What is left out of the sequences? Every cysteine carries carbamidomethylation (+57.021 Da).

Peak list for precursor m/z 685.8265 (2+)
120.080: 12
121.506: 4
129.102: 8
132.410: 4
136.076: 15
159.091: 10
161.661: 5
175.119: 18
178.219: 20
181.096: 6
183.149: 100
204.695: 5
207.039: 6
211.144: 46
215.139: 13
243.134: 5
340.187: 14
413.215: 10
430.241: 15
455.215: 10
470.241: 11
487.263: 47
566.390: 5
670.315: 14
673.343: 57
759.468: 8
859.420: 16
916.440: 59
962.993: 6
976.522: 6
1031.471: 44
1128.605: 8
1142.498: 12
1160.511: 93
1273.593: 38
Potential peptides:
- PLEDGWWGPGTR | 99%
Modifications: none; Precursor mass error: -2.2 ppm; Matched intensity: 82%; Bonds covered: 9 of 11; Protein: Epoxide hydrolase 1 (EPHX1, P07099); Position in protein: 28-39; Organism: Homo sapiens; Cleavage: one end was not made by the enzyme; Order taken from the database: P9-T11
Identified fragments: {"159.09": "imm W", "175.12": "y1", "183.15": "a2", "211.14": "b2", "215.14": "internal LE-CO", "243.13": "internal LE", "340.19": "b3", "413.22": "y4-NH3", "430.24": "y4", "455.22": "b4", "470.24": "y5-NH3", "487.26": "y5", "673.34": "y6", "859.42": "y7", "916.44": "y8", "1031.47": "y9", "1142.50": "y10-H2O", "1160.51": "y10", "1273.59": "y11"}

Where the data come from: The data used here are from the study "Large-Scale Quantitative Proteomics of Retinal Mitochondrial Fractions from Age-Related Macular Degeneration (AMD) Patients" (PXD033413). The biological source of the sample is Homo sapiens. Proteolytic enzyme: trypsin. Instrument used: Orbitrap Fusion Lumos.